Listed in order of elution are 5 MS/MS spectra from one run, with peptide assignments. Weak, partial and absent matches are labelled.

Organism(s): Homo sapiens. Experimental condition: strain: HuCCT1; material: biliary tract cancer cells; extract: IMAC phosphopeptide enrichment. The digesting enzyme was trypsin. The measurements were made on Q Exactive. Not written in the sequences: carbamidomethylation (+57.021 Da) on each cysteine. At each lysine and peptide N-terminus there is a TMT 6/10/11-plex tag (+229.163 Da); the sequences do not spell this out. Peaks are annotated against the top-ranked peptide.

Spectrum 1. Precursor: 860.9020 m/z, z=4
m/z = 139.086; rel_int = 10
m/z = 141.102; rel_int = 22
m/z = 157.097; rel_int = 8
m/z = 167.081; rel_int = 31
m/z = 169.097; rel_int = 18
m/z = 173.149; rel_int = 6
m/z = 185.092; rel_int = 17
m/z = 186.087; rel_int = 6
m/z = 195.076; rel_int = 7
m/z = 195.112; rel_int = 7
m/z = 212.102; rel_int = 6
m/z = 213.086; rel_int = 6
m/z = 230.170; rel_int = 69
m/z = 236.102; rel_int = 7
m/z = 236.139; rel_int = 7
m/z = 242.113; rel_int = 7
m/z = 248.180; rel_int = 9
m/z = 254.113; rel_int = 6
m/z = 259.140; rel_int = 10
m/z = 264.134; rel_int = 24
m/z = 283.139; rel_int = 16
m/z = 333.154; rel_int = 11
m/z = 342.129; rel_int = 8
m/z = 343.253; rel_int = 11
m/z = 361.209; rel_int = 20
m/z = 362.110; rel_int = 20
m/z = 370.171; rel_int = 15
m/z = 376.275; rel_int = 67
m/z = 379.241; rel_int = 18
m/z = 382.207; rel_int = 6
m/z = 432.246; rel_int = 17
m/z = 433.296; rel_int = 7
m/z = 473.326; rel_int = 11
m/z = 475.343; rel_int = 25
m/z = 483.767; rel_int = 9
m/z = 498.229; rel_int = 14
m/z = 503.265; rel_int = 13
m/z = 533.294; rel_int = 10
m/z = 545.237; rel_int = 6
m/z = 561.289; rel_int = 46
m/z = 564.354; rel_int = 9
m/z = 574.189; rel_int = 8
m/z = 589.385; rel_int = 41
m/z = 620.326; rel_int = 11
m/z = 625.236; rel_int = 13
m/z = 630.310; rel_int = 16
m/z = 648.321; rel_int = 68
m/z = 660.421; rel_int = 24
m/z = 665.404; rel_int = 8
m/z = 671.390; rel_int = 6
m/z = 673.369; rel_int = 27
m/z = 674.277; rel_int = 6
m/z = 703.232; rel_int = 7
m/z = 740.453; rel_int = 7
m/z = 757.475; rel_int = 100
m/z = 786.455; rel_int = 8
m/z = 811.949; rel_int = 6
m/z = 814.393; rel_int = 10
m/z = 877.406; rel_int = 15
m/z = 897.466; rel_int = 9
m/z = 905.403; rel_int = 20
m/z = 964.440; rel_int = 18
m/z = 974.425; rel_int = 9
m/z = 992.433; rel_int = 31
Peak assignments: 230.170 (whole tag) | 242.113 (int. PSG) | 283.139 (int. PAN) | 361.209 (b1) | 370.171 (int. PSGQ) | 376.275 (y1) | 379.241 (y5++) | 382.207 (int. PANV) | 432.246 (b2) | 475.343 (y2) | 498.229 (int. PSGQQ) | 533.294 (a3) | 561.289 (b3) | 589.385 (y3) | 630.310 (b4-H3PO4) | 660.421 (y4) | 740.453 (y5-NH3) | 757.475 (y5)
Match: MAES(ph)PCS(ph)PSGQQPPSPPSP(ox)DELPANVK via the M+2 peak (prob. 15%) / MAES(ph)P(ox)CS(ph)PSGQQPPSPPSPDELPANVK via the M+2 peak (prob. 15%) / MAES(ph)PCS(ph)P(ox)SGQQPPSPPSPDELPANVK via the M+2 peak (prob. 15%) / MAES(ph)PCS(ph)PSGQQP(ox)PSPPSPDELPANVK via the M+2 peak (prob. 10%)
Same sequence; the site is what is uncertain.

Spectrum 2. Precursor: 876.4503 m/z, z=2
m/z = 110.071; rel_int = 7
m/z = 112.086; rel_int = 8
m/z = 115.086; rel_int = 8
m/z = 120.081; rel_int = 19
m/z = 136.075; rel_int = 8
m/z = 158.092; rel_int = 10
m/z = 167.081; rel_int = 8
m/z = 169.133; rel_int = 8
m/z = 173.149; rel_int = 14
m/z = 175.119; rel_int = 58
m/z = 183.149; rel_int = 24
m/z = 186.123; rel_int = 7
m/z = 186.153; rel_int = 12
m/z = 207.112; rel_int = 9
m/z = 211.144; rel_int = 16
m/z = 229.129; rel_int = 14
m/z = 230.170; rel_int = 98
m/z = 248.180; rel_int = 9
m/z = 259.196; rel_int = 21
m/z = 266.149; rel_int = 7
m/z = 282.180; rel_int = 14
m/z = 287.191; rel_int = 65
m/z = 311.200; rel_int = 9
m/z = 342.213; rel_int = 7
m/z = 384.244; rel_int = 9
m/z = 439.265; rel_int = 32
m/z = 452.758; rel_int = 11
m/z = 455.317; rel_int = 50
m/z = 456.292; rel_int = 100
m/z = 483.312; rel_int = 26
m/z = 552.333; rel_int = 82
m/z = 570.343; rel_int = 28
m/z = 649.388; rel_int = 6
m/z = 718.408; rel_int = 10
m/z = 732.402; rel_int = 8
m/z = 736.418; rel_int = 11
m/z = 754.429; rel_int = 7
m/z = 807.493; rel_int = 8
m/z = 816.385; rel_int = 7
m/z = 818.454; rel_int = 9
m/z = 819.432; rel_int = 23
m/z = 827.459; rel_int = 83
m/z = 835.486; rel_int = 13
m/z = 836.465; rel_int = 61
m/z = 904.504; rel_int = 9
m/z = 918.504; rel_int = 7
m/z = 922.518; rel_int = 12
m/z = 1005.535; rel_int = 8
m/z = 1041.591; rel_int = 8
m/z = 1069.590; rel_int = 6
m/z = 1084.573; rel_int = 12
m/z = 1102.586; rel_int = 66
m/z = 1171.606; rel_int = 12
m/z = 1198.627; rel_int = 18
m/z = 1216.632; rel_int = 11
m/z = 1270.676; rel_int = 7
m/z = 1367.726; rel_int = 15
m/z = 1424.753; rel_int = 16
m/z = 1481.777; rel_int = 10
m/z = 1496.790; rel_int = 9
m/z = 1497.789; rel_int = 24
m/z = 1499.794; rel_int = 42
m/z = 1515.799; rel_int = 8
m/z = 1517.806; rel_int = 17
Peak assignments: 112.086 (imm R-NH3) | 120.081 (imm F) | 158.092 (y1-NH3) | 175.119 (y1) | 183.149 (int. PL-CO) | 211.144 (int. PL) | 229.129 (y2-NH3) | 230.170 (whole tag) | 259.196 (a1) | 282.180 (int. PLA) | 287.191 (b1) | 342.213 (y3-NH3) | 384.244 (b2) | 439.265 (y4-NH3) | 455.317 (a3) | 456.292 (y4) | 483.312 (b3) | 552.333 (b4-H2O) | 570.343 (b4) | 649.388 (b5-H2O) | 732.402 (y6) | 736.418 (b6-H2O) | 754.429 (b6) | 827.459 (p-H3PO4++) | 835.486 (b7-H2O) | 922.518 (b8-H3PO4) | 1069.590 (b9-H3PO4) | 1084.573 (y10-H3PO4) | 1171.606 (y11-H3PO4) | 1198.627 (b10-H3PO4) | 1270.676 (y12-H3PO4) | 1367.726 (y13-H3PO4)
Match: GPVSPSVS(ph)FQ(deam)PLAR (prob. 90%)
Elemental formula: C73[13C]4H124N18[15N]O25P | Order not shown by the fragments: P5-S6, V7-S8, F9-Q10, P11-A13

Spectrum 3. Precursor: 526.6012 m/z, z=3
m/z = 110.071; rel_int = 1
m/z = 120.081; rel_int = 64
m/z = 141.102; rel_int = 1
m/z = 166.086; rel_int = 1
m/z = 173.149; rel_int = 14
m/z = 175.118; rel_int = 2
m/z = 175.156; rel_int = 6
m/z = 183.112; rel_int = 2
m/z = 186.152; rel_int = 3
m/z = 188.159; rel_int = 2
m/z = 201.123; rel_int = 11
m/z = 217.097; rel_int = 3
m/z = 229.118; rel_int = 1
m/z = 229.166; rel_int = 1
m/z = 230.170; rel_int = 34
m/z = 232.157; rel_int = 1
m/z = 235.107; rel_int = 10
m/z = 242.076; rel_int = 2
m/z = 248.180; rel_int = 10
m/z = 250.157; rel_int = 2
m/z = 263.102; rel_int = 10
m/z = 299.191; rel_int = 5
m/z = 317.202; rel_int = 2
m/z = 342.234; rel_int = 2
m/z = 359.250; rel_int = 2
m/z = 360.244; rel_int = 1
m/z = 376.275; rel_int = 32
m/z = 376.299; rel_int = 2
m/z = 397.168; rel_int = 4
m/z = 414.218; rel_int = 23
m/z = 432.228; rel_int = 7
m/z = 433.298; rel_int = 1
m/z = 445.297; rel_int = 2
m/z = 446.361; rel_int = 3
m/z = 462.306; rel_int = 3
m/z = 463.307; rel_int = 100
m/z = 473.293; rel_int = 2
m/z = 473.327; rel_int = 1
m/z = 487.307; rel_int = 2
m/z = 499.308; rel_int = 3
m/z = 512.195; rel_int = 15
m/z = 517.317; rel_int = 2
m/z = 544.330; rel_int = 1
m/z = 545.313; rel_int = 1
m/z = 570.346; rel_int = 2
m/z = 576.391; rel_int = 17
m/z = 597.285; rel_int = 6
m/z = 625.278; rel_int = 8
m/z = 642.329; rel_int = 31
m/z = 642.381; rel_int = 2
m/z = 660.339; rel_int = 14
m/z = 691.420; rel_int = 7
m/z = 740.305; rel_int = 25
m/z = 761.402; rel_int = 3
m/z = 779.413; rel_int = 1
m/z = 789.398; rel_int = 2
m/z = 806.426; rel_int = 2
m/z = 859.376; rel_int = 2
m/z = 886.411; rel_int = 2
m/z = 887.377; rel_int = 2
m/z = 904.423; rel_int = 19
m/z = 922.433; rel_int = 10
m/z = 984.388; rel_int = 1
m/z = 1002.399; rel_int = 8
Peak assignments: 120.081 (imm F) | 183.112 (int. IS-H2O) | 201.123 (int. IS) | 229.118 (int. DL) | 230.170 (whole tag) | 232.157 (y2++) | 235.107 (int. DF-CO) | 263.102 (int. DF) | 359.250 (y1-NH3) | 376.275 (y1) | 397.168 (b1) | 414.218 (b2-H3PO4) | 445.297 (y2-H2O) | 463.307 (y2) | 512.195 (b2) | 576.391 (y3) | 597.285 (a3) | 625.278 (b3) | 642.329 (b4-H3PO4) | 691.420 (y4) | 740.305 (b4) | 789.398 (b5-H3PO4) | 859.376 (a5) | 887.377 (b5) | 904.423 (b6-H3PO4) | 984.388 (b6-H2O) | 1002.399 (b6)
Match: S(ph)DLDFDISK (prob. 99%)
Elemental formula: C61[13C]8H111N12[15N]2O25P | Order not shown by the fragments: none

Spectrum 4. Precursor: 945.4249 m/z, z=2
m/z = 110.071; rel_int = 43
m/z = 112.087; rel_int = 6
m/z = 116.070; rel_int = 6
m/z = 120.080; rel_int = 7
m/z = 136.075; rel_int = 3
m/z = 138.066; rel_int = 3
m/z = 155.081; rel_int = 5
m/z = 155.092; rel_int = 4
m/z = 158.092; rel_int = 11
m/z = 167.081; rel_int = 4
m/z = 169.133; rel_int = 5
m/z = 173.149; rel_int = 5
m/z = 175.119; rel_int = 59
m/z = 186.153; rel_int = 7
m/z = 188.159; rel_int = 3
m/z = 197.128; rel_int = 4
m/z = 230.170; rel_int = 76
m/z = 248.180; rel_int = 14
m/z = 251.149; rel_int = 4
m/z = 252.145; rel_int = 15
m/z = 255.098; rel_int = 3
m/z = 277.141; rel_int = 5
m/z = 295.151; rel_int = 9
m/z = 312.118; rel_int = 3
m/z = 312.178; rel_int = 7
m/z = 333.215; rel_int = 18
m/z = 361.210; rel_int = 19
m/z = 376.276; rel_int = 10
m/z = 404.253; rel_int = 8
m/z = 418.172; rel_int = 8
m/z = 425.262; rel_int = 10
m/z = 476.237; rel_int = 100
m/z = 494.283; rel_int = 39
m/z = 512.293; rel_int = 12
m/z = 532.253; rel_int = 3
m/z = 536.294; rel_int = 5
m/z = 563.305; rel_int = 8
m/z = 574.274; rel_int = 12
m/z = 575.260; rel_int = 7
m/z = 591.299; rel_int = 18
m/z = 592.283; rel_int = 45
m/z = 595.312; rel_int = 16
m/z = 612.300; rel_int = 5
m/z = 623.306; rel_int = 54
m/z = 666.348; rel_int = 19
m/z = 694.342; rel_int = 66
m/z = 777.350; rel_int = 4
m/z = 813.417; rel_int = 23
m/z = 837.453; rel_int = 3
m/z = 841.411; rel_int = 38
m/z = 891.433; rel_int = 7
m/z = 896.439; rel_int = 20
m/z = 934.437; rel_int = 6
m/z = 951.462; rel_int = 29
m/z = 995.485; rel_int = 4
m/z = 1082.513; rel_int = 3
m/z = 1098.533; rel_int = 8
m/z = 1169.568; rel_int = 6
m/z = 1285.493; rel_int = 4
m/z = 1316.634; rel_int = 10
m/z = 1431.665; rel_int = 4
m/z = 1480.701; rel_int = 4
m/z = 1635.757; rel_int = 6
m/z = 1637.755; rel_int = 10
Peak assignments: 110.071 (imm H) | 112.087 (imm R-NH3) | 120.080 (imm F) | 155.081 (int. PG) | 158.092 (y1-NH3) | 175.119 (y1) | 230.170 (whole tag) | 251.149 (int. LH) | 295.151 (y2-NH3) | 312.178 (y2) | 333.215 (a1) | 361.210 (b1) | 425.262 (y3) | 476.237 (b2) | 494.283 (y4-H2O) | 512.293 (y4) | 595.312 (a3) | 623.306 (b3) | 666.348 (a4) | 694.342 (b4) | 813.417 (a5) | 841.411 (b5) | 896.439 (p-H3PO4++) | 951.462 (y9-H3PO4) | 995.485 (b7) | 1082.513 (b8) | 1098.533 (y10-H3PO4) | 1169.568 (y11-H3PO4) | 1316.634 (y12-H3PO4) | 1431.665 (y13-H3PO4) | 1480.701 (b12-H3PO4)
Match: MDFAFPGST(ph)N(deam)SLHR (prob. 90%)
Elemental formula: C77[13C]4H122N20[15N]O27PS | Order not shown by the fragments: P6-G7, T9-N10

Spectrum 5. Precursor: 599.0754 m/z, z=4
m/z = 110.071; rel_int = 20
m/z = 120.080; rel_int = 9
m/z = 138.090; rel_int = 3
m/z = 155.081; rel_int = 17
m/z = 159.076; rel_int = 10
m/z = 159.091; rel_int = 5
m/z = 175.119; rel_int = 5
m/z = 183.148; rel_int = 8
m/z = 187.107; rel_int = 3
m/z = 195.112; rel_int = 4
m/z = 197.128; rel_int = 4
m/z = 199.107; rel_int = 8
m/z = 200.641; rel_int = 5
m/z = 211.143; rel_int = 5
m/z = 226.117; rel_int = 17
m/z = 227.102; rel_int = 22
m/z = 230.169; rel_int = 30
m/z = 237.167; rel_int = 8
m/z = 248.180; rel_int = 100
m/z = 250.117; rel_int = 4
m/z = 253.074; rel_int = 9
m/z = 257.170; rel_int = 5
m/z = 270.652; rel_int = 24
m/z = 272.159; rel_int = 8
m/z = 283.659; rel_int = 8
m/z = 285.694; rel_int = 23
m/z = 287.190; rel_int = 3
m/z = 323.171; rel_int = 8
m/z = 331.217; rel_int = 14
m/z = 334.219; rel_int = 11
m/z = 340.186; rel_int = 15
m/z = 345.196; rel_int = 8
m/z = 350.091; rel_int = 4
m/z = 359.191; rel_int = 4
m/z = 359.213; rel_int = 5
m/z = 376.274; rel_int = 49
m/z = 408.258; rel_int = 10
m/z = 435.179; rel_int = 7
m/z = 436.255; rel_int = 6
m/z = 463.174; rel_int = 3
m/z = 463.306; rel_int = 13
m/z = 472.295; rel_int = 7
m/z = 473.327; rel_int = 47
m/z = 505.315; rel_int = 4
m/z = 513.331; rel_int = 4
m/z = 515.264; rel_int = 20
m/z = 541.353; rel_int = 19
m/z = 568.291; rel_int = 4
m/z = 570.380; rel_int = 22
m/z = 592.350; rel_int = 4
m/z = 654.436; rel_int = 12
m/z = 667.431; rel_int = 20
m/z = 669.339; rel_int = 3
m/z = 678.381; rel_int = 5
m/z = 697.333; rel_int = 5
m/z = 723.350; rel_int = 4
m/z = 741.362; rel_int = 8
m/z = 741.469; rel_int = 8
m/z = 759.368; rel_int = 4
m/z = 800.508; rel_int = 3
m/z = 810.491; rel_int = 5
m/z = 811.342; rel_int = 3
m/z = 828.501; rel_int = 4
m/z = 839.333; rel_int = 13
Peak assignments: 226.117 (int. PGA) | 230.169 (whole tag) | 237.167 (y2++) | 285.694 (y3++) | 323.171 (int. PGAP) | 334.219 (y4++) | 340.186 (int. PEL) | 345.196 (b1) | 376.274 (y1) | 436.255 (int. PGAPL) | 473.327 (y2) | 515.264 (b3-H3PO4) | 570.380 (y3) | 667.431 (y4) | 741.362 (b5-H3PO4) | 811.342 (a5) | 839.333 (b5)
Match: DTS(ph)PEPELLPGAPLPPPK (prob. 80%) / DT(ph)SPEPELLPGAPLPPPK (prob. 10%)
Same sequence; the site is what is uncertain.